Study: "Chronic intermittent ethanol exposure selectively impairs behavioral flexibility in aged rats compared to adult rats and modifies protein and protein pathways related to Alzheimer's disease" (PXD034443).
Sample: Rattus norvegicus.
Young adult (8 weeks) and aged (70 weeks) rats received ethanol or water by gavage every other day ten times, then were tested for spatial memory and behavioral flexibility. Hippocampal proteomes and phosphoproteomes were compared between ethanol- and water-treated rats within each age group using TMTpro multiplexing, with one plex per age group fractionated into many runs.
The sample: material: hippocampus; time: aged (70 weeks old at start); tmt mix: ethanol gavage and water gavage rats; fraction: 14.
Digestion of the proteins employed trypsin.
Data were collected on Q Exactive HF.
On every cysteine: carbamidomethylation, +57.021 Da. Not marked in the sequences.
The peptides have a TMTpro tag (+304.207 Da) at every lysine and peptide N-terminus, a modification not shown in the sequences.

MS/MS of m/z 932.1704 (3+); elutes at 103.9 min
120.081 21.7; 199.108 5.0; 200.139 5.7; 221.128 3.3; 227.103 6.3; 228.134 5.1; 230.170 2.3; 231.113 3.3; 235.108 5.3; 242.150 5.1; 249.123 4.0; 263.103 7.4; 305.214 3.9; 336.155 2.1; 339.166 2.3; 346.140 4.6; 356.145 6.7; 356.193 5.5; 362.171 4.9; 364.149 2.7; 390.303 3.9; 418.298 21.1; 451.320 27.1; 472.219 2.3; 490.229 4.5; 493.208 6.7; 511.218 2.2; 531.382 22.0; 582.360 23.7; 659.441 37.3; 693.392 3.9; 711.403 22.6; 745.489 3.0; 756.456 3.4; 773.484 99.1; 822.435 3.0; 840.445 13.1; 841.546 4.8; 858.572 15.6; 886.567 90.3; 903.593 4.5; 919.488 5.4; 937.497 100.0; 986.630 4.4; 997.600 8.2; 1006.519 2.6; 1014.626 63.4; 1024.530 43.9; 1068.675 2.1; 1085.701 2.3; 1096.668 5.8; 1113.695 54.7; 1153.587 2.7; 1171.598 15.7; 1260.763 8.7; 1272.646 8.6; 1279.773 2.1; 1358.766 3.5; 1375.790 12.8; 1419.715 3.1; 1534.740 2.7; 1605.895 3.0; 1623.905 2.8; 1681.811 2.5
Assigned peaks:
120.08 → imm. F
199.11 → int. PE-28
200.14 → int. NI-28
221.13 → int. FT-28
227.10 → int. PE
228.13 → int. NI
231.11 → int. FT-18
235.11 → int. FS
242.15 → int. LQ
249.12 → int. FT
263.10 → int. FD
305.21 → tag ion
336.16 → int. TFS
346.14 → int. DFT-18
356.15 → int. PEE
356.19 → int. LQN
362.17 → int. VFD
364.15 → int. DFT
390.30 → a1
418.30 → b1
451.32 → y1
490.23 → int. QVFD
511.22 → int. FDFT
531.38 → b2
582.36 → y2
659.44 → b3
693.39 → y3-18
711.40 → y3
745.49 → a4
756.46 → b4-17
773.48 → b4
822.44 → y4-18
840.45 → y4
858.57 → a5
886.57 → b5
919.49 → y5-18
937.50 → y5
986.63 → a6
997.60 → b6-17
1006.52 → y6-18
1014.63 → b6
1024.53 → y6
1085.70 → a7
1096.67 → b7-17
1113.70 → b7
1153.59 → y7-18
1171.60 → y7
1260.76 → b8
1272.65 → y8
1358.77 → b9-17
1375.79 → b9
1419.72 → y9
1534.74 → y10
1605.90 → b11-18
1623.91 → b11
1681.81 → y11
Peptide candidates: {"ILQNIQVFDFTFSPEEMK": "99%"}
Calculated mass: 2793.4908 Da | Mass error: -0.5 ppm | Explained intensity: 97% | Backbone bonds with an ion: 17 of 17 | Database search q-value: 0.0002 | Protein: Aldo-keto reductase family 1 member A1 (Akr1a1, P51635) | Location: 270-287 | Organism: Rattus norvegicus